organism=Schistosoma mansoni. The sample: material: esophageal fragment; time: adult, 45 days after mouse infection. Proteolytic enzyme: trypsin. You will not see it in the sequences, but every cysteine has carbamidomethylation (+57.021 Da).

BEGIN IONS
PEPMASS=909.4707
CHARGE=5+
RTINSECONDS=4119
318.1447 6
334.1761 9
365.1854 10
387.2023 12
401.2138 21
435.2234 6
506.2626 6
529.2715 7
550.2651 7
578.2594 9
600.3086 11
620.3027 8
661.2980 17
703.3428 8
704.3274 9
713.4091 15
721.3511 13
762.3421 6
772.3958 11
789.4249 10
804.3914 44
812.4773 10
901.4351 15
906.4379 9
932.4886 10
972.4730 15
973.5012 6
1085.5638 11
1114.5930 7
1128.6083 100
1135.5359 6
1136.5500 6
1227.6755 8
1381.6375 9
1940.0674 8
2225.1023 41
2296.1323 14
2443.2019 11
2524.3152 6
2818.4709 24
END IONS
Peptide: VAYTANTPGPYYTVQVFFNNQEVPRSPFKVPVKPNIDMSK
Confidence: fairly confident, 90%
Chemical formula: C210H316N52O59S
Monoisotopic mass: 4542.3046 Da
Explained intensity: 59%
Backbone bonds with an ion: 15 of 39
Residues the ladder does not order: V1-Y3, P8-P10, Y12-V16, N19-V23, P24-K29, P31-V32, P34-D37, M38-K40
Assignments: 318.1447 [internal GPY], 334.1761 [b3+], 365.1854 [y3+], 435.2234 [b4+], 506.2626 [b5+], 578.2594 [internal PGPYY], 620.3027 [b6+], 703.3428 [b7-H2O+], 704.3274 [b7-NH3+], 713.4091 [internal PRSPFK], 721.3511 [b7+], 804.3914 [y7+], 932.4886 [y8+], 972.4730 [b10+], 1128.6083 [y10+], 1135.5359 [b11+], 1227.6755 [y11+], 1381.6375 [b13-H2O+], 1940.0674 [y17+], 2524.3152 [y22+], 2818.4709 [y24+]